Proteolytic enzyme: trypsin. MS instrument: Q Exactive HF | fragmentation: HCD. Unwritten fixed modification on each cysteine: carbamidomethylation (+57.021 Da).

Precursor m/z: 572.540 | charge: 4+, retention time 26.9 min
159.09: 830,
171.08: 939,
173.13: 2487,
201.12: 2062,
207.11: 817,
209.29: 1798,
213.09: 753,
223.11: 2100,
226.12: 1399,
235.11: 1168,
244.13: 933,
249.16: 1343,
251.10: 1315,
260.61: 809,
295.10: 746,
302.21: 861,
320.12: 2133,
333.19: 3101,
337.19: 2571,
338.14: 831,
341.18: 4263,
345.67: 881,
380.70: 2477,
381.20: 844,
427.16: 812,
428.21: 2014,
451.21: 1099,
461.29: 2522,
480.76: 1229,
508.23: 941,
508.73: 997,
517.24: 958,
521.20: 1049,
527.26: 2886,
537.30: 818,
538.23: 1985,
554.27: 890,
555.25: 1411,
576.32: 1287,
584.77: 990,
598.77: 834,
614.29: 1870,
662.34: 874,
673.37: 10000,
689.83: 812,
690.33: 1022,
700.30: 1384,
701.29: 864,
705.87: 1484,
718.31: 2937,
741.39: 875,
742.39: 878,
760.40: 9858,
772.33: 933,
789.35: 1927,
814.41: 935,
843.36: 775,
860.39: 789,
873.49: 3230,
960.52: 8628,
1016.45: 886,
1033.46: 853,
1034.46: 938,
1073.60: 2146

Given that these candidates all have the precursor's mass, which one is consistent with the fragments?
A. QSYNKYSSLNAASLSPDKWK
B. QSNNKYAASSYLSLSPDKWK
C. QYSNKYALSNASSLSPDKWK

The answer is QSNNKYAASSYLSLSPDKWK, option B. Matched fragment ions of the b and y series: 10 for A, 15 for B and 10 for C.

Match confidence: very strong, 99%
Fragment matches:
y(2)	333.19
y(3)	461.29
y(4)	576.32
y(5)	673.37
y(5)^2	337.19
y(6)	760.40
y(6)^2	380.70
y(7)	873.49
y(8)	960.52
y(8)^2	480.76
y(9)	1073.60
y(9)^2	537.30
y(11)^2	662.34
y(12)^2	705.87
y(13)^2	741.39
y(6)-H2O	742.39
b(4)-NH3	427.16
b(5)-H2O	554.27
b(5)-NH3	555.25
b(6)-NH3	718.31
b(7)-NH3	789.35
b(8)-NH3	860.39
b(10)-H2O	1033.46
b(10)-NH3	1034.46
b(10)-H2O^2	517.24
b(11)-H2O^2	598.77
internal LS-CO	173.13
internal LS	201.12
internal YA-CO	207.11
internal PD	213.09
internal SY-CO	223.11
internal YA	235.11
internal DK	244.13
internal SY	251.10
internal SSY-H2O	320.12
internal SSY	338.14
internal PDK	341.18
internal SPDK	428.21
internal PDKW	527.26
immonium W	159.09